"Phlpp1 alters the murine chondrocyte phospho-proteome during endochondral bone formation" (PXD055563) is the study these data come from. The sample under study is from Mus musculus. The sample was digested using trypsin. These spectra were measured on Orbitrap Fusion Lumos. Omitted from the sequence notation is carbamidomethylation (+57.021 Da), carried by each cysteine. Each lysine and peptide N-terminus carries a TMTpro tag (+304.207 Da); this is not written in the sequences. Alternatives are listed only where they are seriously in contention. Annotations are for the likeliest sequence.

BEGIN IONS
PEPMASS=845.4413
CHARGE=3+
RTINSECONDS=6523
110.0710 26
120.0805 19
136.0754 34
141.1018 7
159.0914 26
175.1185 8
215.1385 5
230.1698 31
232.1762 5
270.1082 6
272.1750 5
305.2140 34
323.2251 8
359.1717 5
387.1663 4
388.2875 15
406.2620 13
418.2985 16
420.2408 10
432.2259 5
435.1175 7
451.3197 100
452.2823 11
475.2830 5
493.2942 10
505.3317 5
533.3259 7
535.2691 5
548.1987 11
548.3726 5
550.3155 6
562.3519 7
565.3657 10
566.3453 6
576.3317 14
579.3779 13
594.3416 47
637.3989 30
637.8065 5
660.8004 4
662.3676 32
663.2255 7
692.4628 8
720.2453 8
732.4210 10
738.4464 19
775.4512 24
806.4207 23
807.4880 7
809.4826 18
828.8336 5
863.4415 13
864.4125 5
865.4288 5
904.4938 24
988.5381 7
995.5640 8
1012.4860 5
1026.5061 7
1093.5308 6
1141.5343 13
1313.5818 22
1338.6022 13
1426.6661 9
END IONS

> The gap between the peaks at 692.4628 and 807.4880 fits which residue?
The gap amounts to 115.0252; the matching residue is aspartate (D) at residue mass 115.0269.

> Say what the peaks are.
451.3197 (y1 +K); 579.3779 (y2 +Q); 692.4628 (y3 +L); 807.4880 (y4 +D); 420.2408 (b1 +D); 533.3259 (b2 +L); 662.3676 (b3 +E); 775.4512 (b4 +L); 904.4938 (b5 +E); 1338.6022 (b9); 562.3519 (y2-NH3); 505.3317 (a2); 435.1175 (int. M(+15.99)GDD); 136.0754 (Imm-Y); 305.2140 (tag ion)

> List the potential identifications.
1. DLELEM(+15.99)GDDYILDLQK [very strong]

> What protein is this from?
GTP-binding protein 4 (Gtpbp4, Q99ME9), residues 400 to 415.

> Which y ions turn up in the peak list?
y1, y2, y3 and y4.

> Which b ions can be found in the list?
b1, b2, b3, b4, b5 and b9.